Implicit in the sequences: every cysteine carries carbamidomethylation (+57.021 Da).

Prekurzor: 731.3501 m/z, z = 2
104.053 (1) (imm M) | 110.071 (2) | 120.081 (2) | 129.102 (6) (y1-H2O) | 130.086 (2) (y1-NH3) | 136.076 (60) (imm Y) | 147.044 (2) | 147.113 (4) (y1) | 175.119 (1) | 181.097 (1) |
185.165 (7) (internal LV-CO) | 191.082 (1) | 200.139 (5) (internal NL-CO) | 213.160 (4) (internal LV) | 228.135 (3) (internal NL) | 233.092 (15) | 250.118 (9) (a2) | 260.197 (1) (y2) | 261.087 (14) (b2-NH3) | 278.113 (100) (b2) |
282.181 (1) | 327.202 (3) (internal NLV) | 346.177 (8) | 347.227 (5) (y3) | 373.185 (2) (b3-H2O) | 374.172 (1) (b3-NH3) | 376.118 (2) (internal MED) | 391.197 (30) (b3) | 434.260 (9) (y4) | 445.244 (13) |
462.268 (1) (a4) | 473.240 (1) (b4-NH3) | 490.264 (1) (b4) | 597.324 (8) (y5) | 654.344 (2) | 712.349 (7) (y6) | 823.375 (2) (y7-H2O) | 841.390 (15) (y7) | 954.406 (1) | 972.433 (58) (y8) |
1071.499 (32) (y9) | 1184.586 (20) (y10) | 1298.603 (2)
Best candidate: YNLVMEDYSSLK
Conf.: near certain
Monoisotopic mass: 1460.6857 Da | Cleavages seen: 10 of 11 | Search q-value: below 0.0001 | Taxon: Nitrososphaera viennensis | Order not shown by the fragments: Y1-N2

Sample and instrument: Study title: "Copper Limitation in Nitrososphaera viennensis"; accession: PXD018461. Sampled organism(s): Nitrososphaera viennensis EN76. Conditions of this sample: strain: EN76; material: cells; treatment: copper limitation (TETA chelator); time: 13 days; extract: TRIzol protein extract. Proteolysis was carried out with trypsin. Instrument: Q Exactive Plus. Peaks come from MaxQuant's processed lists, in which most multiply charged fragments are given as 1+.